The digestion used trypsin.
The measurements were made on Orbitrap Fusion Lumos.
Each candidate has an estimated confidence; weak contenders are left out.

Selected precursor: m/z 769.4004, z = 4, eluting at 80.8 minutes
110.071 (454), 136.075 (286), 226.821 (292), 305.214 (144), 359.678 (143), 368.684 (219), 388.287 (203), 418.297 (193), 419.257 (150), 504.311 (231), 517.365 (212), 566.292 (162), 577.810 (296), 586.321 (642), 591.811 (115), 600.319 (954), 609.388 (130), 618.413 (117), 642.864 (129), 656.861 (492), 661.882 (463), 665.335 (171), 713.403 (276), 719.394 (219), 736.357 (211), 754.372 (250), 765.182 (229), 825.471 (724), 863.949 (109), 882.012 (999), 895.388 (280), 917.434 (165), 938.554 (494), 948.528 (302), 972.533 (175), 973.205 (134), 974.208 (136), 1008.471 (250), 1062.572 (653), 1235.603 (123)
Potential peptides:
1) [TMTpro]-NM[Oxidation]STYVDYK[TMTpro]INLLDDNQFTR, 99%
PTMs: a TMTpro tag on the N-terminus, oxidation on M2 and a TMTpro tag on K9
Mass error: +1.6 ppm
Bond coverage: 10 of 19
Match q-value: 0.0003
Stretches of unproven order: S3-T4, V6-D7, Y8-K9, N11-L12, N16-R20
Fragment ions: 665.335 -> y5, 895.388 -> y7, 1008.471 -> y8, 1235.603 -> y10, 972.533 -> y13++, 419.257 -> b1, 566.292 -> b2, 754.372 -> b4, 917.434 -> b5, 863.949 -> b9++, 736.357 -> b4-H2O, 136.075 -> imm. Y, 305.214 -> cleaved tag
Likely co-fragmented peptide: [TMTpro]-LVTGGTDNHLILVDLSDREITGK[TMTpro] (4+, m/z 769.44): 517.365 -> b2, 609.388 -> y3, 618.413 -> b3, 948.528 -> b7, 1062.572 -> b8